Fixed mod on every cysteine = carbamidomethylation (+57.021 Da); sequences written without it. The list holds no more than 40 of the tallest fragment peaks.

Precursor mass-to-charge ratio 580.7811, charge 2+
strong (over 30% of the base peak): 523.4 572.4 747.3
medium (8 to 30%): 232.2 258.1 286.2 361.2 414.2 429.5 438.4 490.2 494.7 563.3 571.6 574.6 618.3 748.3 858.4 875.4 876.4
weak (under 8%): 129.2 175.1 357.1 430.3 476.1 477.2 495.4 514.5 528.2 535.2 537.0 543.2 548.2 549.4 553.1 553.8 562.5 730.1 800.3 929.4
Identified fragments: 523.4 (y9++) | 747.3 (y6) | 571.6 (precursor-H2O++) | 875.4 (y7) | 618.3 (y5) | 232.2 (y2) | 438.4 (y7++) | 490.2 (y4) | 494.7 (y8++) | 286.2 (b3) | 876.4 (y7 13C) | 361.2 (y3) | 748.3 (y6 13C) | 258.1 (a3) | 858.4 (y7-NH3) | 414.2 (b4) | 543.2 (b5) | 929.4 (b8) | 175.1 (y1) | 800.3 (b7)
Shortlist:
#1 DGLQEKEEGR (99%)
Modified residues: none
Bond coverage: 9 of 9
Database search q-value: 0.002
Observed mass: 1159.548 Da
Residues the ladder does not order: none

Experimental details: Enzyme used for proteolysis: trypsin. Fragmentation | HCD. Fragment masses are of low resolution, good to about 0.5 m/z.